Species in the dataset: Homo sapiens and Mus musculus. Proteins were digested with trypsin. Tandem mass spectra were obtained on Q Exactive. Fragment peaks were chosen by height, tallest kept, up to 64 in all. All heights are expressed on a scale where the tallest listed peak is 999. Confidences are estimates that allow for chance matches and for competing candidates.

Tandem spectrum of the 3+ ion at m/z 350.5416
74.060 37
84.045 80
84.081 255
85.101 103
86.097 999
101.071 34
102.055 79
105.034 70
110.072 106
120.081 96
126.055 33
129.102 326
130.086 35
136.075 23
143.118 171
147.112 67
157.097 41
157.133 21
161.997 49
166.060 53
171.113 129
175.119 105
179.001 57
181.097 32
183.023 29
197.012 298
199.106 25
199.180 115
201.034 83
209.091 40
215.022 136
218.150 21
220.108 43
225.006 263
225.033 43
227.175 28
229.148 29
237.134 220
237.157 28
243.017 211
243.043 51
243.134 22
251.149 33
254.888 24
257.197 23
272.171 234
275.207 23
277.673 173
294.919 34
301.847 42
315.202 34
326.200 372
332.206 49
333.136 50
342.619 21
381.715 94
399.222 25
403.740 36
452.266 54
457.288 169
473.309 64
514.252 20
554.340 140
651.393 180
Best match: VGLEPPPGKR - very strong
Molecular formula: C47H80N14O13
Monoisotopic mass: 1048.6029 Da
Bond coverage: 5 of 9
Protein match: Cancer-related nucleoside-triphosphatase (NTPCR, Q9BSD7)
Residues: 65-74
Protein's organism: Homo sapiens
Precursor neutral mass: 1048.603 Da
Residues whose order the peaks leave open: V1-G2, L3-E4, P7-K9
Peaks accounted for:
74.060 37 none
84.045 80 imm(E-H2O)
84.081 255 imm(K-NH3)
85.101 103 none
86.097 999 imm(L/I)
101.071 34 none
102.055 79 imm(E)
105.034 70 none
110.072 106 none
120.081 96 none
126.055 33 none
129.102 326 a2
130.086 35 none
136.075 23 none
143.118 171 int. GL-CO
147.112 67 none
157.097 41 b2
157.133 21 none
161.997 49 none
166.060 53 none
171.113 129 int. GL
175.119 105 y1
179.001 57 none
181.097 32 none
183.023 29 none
197.012 298 none
199.106 25 none
199.180 115 none
201.034 83 none
209.091 40 none
215.022 136 none
218.150 21 none
220.108 43 none
225.006 263 none
225.033 43 none
227.175 28 none
229.148 29 y4++
237.134 220 none
237.157 28 none
243.017 211 none
243.043 51 none
243.134 22 int. LE
251.149 33 none
254.888 24 none
257.197 23 none
272.171 234 none
275.207 23 none
277.673 173 y5++
294.919 34 none
301.847 42 none
315.202 34 none
326.200 372 y6++
332.206 49 none
333.136 50 none
342.619 21 none
381.715 94 y7-H2O++
399.222 25 b4
403.740 36 none
452.266 54 none
457.288 169 y4
473.309 64 none
514.252 20 none
554.340 140 y5
651.393 180 y6